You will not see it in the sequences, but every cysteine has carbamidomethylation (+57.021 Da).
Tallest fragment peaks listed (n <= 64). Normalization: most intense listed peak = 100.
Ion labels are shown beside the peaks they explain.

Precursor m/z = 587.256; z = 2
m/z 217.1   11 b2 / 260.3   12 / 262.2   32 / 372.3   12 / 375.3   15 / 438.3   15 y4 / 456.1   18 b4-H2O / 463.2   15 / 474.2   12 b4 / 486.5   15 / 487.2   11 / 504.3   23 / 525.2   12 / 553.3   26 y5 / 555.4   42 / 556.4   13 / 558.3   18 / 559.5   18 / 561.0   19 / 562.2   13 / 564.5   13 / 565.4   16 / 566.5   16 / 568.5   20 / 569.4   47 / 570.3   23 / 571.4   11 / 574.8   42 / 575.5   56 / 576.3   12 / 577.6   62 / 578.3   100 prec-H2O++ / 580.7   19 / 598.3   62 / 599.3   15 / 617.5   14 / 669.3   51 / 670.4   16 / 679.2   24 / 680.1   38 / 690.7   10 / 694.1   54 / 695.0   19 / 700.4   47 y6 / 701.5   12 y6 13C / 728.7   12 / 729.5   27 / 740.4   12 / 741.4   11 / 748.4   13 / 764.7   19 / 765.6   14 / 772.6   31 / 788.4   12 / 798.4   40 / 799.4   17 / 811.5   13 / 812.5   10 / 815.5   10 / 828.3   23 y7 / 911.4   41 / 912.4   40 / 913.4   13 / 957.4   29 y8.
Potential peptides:
1. TDEQFDSFGK (90%)
Modified residues: none
Elemental formula: C51H72N12O20
Calculated mass: 1172.4986 Da
Share of listed intensity explained: 19%
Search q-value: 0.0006
Protein: GDH/6PGL endoplasmic bifunctional protein (CGI_10003158, K1PSN8)
Position in protein: 122-131
Organism: Magallana gigas
Precursor neutral mass: 1172.497 Da

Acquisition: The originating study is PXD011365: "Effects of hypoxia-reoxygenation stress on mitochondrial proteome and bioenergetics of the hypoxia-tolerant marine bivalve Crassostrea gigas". The sample analysed here came from Magallana gigas. Sample details: material: gill mitochondria; extract: phosphoprotein-enriched mitochondrial proteins. Digestion enzyme: trypsin. Note that fragmentation was by CID. Fragment m/z values are accurate only to about 0.5.